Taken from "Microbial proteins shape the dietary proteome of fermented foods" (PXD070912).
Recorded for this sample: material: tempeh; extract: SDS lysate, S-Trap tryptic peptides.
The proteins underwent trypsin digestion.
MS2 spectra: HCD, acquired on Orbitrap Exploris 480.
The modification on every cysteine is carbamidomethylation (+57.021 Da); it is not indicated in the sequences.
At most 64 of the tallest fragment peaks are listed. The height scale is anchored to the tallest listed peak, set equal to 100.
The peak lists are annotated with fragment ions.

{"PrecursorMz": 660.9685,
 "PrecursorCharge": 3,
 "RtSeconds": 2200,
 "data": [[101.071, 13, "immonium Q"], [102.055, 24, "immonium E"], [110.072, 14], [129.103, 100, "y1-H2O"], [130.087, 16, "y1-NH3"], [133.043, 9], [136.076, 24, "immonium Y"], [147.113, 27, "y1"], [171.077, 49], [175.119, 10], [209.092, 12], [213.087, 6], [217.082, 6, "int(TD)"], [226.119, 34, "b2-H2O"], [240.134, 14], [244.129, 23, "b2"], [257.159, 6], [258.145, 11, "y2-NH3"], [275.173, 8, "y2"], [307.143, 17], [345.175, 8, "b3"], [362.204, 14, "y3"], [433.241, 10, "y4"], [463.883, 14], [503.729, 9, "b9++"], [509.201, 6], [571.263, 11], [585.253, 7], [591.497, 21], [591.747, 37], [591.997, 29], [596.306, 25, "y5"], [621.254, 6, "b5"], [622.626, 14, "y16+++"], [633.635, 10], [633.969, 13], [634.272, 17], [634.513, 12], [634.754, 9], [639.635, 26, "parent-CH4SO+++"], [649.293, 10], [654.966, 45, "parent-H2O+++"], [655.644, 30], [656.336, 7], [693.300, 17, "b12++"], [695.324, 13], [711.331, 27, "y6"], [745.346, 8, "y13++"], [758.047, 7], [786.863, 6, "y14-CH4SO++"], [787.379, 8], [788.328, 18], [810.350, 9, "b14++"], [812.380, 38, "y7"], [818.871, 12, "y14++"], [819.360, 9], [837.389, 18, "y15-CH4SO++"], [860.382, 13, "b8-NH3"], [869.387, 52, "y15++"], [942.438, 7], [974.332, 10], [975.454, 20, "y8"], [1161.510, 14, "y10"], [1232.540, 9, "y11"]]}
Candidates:
1. DKTM(ox)EKAGEYTDYASQK (prob. 0.99)
Formula: C83H129N21O33S; Error: +2.7 ppm; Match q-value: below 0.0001; Residues whose order the peaks leave open: G8-E9